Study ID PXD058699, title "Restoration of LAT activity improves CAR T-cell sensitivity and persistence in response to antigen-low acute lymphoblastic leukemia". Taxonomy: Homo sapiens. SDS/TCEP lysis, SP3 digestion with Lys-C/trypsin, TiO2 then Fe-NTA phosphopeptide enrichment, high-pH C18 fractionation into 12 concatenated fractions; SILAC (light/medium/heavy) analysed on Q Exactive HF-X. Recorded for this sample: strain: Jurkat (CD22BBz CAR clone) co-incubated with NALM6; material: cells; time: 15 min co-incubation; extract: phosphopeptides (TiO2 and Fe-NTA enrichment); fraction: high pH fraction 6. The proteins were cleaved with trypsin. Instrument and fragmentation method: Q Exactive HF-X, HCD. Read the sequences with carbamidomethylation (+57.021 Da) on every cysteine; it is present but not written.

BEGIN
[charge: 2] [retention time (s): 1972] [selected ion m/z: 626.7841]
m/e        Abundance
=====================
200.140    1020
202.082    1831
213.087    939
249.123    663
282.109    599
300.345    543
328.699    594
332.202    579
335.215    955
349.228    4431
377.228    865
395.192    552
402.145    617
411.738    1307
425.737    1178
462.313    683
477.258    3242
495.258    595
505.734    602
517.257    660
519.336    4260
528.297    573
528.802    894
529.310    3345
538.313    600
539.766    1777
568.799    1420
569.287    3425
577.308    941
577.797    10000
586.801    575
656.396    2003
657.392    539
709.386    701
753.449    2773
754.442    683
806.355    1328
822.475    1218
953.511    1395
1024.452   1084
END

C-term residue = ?
It is arginine (R).

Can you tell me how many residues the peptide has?
A total of 11 residues.

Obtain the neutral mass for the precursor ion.
The calculation (m/z − 1.00728) × 2 returns 1251.554 Da.

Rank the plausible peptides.
SNMS[+79.9663]PHGLPAR[+6.0201]
Chance of being right: 99%
Other contenders: none

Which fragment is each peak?
577.797 -> precursor-H3PO4++ | 349.228 -> y3 | 519.336 -> y5 | 477.258 -> y9-H3PO4++ | 753.449 -> y7 | 656.396 -> y6 | 202.082 -> b2 | 953.511 -> y9-H3PO4 | 806.355 -> b8-H3PO4 | 411.738 -> y8-H3PO4++ | 822.475 -> y8-H3PO4 | 377.228 -> y7++ | 462.313 -> y4 | 402.145 -> b4-H3PO4 | 328.699 -> y6++ | 332.202 -> y3-NH3

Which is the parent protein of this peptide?
Metastasis-associated protein MTA1 (MTA1, Q13330), residues 446 to 456.